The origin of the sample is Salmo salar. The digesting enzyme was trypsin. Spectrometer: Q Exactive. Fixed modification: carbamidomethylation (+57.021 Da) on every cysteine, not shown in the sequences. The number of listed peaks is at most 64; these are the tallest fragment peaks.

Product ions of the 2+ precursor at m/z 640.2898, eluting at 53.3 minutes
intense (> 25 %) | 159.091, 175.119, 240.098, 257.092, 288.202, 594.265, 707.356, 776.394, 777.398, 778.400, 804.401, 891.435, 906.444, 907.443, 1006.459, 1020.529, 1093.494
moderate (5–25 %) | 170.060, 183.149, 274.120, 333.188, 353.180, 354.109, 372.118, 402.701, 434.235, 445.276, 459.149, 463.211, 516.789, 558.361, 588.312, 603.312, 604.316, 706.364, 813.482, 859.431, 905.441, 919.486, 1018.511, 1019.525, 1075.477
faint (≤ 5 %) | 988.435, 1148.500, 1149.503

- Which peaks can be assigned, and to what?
  y1 175.119 | y3 333.188 | y4 434.235 | y5 594.265 | y6 707.356 | y7 804.401 | y7(2+) 402.701 | y8 891.435 | y9 1006.459 | y10 1093.494 | b2 274.120 | y10-H2O 1075.477 | immonium W 159.091

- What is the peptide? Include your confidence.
  WSDSPLCTASR (confident)

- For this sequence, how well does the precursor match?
  The calculated m/z equals 640.2904; accordingly, the error equals -1.0 ppm.

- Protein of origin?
  Complement factor H (LOC106599177, A0A1S3R0V0), residues 77 to 87.

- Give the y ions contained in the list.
  y1, y3, y4, y5, y6, y7, y8, y9 and y10.